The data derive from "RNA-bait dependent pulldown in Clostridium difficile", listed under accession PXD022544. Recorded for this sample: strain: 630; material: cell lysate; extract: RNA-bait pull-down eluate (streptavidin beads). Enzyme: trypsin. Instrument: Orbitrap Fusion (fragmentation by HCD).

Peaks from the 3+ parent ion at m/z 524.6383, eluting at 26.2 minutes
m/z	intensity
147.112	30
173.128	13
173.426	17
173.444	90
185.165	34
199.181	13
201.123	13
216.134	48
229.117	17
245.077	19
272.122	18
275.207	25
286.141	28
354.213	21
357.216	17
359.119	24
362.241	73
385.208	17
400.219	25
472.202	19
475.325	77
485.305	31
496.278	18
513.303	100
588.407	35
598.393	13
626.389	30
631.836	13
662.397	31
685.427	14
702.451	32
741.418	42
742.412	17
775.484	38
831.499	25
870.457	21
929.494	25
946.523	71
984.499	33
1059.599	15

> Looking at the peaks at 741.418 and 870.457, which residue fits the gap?
The gap comes to 129.039. The residue that fits is glutamate (E), residue mass 129.043.

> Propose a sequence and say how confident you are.
#1 KVGDLIDENLISKK - secure, 99%

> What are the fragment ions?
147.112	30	y1
173.128	13	internal IS-CO
173.426	17	unassigned
173.444	90	unassigned
185.165	34	unassigned
199.181	13	unassigned
201.123	13	internal IS
216.134	48	internal SK
229.117	17	internal DL
245.077	19	internal DE
272.122	18	internal VGD
275.207	25	y2
286.141	28	internal GDL
354.213	21	unassigned
357.216	17	unassigned
359.119	24	internal DEN
362.241	73	y3
385.208	17	internal VGDL
400.219	25	b4
472.202	19	internal IDEN
475.325	77	y4
485.305	31	a5
496.278	18	b5-NH3
513.303	100	b5
588.407	35	y5
598.393	13	a6
626.389	30	b6
631.836	13	unassigned
662.397	31	unassigned
685.427	14	y6-NH3
702.451	32	y6
741.418	42	b7
742.412	17	unassigned
775.484	38	unassigned
831.499	25	y7
870.457	21	b8
929.494	25	y8-NH3
946.523	71	y8
984.499	33	b9
1059.599	15	y9

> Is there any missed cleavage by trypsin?
Count: 2. Location: after K1 and K13.

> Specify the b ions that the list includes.
b4, b5, b6, b7, b8 and b9.

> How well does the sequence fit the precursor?
That is an error of 0.0 ppm, since the calculated m/z is 524.6383.